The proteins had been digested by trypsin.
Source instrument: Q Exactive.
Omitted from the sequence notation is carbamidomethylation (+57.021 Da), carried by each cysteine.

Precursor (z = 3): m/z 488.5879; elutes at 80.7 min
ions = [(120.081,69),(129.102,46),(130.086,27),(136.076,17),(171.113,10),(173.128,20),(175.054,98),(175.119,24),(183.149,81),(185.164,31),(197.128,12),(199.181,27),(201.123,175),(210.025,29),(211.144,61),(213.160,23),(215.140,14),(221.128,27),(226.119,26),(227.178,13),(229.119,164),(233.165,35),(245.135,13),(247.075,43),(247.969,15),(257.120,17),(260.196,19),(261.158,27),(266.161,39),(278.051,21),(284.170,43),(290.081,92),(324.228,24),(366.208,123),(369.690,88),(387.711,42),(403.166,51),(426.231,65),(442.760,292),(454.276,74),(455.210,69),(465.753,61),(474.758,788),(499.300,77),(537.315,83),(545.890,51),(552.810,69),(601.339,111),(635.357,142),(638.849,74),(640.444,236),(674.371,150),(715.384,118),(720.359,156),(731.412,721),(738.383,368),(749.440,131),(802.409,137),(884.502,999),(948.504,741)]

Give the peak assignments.
284.17: y2, 454.28: y4, 369.69: y6++, 426.23: y7++, 948.50: y8, 474.76: y8++, 175.05: b1, 290.08: b2, 403.17: b3, 129.10: y1-H2O, 130.09: y1-NH3, 266.16: y2-H2O, 537.32: y5-CH4SO, 674.37: y6-CH4SO, 442.76: y8-CH4SO++, 324.23: internal LLP, 455.21: internal LHM(+15.99)G

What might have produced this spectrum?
{"(+43.01)-MDLLPLHM(+15.99)GLHK": 0.85}

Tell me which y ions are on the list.
y2, y4, y6, y7 and y8.